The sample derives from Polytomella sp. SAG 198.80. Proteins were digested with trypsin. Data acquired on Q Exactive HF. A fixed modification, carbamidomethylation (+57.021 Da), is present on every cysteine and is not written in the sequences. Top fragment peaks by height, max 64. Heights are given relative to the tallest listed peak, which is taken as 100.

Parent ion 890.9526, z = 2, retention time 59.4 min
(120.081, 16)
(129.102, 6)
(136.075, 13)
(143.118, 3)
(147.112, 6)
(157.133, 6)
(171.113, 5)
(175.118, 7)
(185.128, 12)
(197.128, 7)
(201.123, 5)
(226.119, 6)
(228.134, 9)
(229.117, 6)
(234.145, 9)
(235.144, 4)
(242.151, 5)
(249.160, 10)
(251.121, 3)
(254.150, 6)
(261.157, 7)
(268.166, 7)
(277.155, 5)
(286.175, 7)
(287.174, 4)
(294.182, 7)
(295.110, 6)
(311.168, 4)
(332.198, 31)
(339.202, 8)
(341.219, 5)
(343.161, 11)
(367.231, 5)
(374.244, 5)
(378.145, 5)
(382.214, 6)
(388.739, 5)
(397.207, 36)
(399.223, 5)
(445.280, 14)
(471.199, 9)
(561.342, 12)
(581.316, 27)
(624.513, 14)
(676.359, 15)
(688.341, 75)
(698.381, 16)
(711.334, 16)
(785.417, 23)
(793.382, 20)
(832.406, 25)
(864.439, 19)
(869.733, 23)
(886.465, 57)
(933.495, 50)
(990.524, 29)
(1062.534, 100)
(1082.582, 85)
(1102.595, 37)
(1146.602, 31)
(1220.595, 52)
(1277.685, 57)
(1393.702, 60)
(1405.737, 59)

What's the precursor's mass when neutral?
In daltons, 1779.891, from (m/z − 1.00728) × 2.

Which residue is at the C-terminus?
K (lysine).

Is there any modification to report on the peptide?
Yes. Mods: oxidation on M8.

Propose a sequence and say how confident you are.
- ALFMTALM[Oxidation]TGFAIYSK [probable]

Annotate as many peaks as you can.
immonium F at 120.081; y1-H2O+ at 129.102; immonium Y at 136.075; y1+ at 147.112; a2+ at 157.133; b2+ at 185.128; y2+ at 234.145; b3+ at 332.198; y3+ at 397.207; y7+ at 785.417; y8+ at 886.465; y10-CH4SO+ at 1082.582

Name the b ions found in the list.
b2 and b3.

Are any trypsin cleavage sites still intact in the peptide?
No site was missed.

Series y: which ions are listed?
y1, y2, y3, y7 and y8.

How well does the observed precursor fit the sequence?
-1.9 ppm, based on a calculated m/z of 890.9543.